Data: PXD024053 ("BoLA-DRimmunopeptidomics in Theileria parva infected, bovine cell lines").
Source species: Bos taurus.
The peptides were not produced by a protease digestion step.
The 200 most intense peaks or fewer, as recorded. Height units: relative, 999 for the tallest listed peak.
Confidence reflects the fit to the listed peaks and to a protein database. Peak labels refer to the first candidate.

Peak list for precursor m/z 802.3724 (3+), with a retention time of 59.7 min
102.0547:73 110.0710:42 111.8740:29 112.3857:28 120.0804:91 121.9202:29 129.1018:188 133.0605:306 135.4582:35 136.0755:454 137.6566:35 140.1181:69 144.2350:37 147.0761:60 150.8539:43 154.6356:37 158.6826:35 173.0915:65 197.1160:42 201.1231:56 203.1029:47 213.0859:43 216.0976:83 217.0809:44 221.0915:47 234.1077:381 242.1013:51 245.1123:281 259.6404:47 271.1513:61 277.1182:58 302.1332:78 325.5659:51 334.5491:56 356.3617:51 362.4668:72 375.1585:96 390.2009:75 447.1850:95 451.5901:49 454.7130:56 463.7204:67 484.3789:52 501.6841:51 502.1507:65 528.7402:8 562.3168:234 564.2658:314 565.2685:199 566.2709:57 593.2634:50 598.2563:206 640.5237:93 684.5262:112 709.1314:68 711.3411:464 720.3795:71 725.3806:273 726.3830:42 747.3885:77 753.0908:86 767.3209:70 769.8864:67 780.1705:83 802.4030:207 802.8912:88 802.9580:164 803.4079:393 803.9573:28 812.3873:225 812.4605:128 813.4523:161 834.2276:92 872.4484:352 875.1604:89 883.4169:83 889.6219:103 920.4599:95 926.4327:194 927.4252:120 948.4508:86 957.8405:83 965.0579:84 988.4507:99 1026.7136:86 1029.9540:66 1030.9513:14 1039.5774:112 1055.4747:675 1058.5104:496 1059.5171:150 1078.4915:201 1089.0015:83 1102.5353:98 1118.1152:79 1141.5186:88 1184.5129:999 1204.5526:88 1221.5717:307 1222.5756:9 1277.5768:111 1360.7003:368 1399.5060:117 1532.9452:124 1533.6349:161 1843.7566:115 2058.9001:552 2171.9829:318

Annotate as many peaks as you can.
- 1184.5129: b10
- 1055.4747: b9
- 2058.9001: b17
- 1058.5104: y9
- 711.3411: b6
- 136.0755: Imm-Y
- 234.1077: y2
- 872.4484: y7
- 2171.9829: b18
- 1221.5717: y10
- 133.0605: y1
- 725.3806: y6
- 562.3168: y5
- 812.3873: b7
- 598.2563: b5
- 926.4327: b8
- 1533.6349: b13
- 1059.5171: y9 13C
- 1843.7566: b15
- 120.0804: Imm-F
- 1204.5526: y10-NH3
- 216.0976: y2-H2O
- 102.0547: Imm-E
- 767.3209: b13²⁺
- 463.7204: b8²⁺
- 1029.9540: b17²⁺
- 271.1513: b2
- 277.1182: internal EF
- 454.7130: b8-H2O²⁺
- 201.1231: internal SL
- 221.0915: internal YG
- 217.0809: y2-NH3
- 213.0859: internal PD
- 726.3830: y6 13C
- 1222.5756: y10 13C

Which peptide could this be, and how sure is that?
RNPDDITNEEYGEFYKSLTN
Match confidence: 99%